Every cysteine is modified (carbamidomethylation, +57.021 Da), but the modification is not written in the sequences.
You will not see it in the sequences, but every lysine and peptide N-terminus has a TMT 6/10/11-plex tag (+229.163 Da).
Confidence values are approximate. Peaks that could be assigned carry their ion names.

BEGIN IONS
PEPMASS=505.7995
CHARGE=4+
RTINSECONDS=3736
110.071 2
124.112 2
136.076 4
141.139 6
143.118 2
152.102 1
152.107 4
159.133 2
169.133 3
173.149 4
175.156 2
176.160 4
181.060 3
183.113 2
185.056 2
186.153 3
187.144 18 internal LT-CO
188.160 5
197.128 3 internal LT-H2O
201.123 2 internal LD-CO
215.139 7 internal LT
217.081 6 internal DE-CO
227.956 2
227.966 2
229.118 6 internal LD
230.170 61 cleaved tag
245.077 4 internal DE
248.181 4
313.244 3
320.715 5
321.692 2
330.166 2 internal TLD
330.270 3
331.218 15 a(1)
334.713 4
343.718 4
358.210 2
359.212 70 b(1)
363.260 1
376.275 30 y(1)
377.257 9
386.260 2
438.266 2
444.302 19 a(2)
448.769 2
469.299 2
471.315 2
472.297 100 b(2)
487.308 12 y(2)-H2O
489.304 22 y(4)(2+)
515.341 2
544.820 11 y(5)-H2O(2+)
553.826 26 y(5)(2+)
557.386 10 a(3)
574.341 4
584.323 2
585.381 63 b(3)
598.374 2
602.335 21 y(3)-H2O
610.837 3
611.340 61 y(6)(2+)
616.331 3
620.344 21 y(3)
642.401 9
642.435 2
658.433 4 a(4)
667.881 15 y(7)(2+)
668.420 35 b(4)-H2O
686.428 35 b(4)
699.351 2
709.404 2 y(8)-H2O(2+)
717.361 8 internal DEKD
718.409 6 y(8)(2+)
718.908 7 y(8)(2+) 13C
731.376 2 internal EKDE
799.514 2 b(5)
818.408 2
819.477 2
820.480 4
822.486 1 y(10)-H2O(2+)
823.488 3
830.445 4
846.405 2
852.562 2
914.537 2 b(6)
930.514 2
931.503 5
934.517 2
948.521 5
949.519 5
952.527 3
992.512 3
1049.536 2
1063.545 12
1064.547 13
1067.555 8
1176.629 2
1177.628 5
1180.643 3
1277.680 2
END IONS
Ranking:
1. ELLTLDEKDEK [99%]
Modifications: only the fixed ones
Elemental formula: C81[13C]12H157N16[15N]3O29
Monoisotopic mass: 2019.1708 Da
Share of listed intensity explained: 76%
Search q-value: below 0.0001

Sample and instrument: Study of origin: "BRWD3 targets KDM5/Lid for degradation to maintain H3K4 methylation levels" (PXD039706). Organism of origin: Drosophila melanogaster. Conditions of this sample: material: embryos; time: 18-24 h after egg laying; extract: anti-HA immunoprecipitation; mixed conditions: BRWD3-HA IP and Oregon-R control IP, 3 replicates each. Protease for the digest: trypsin. Tandem mass spectra were obtained on Orbitrap Fusion by means of HCD fragmentation.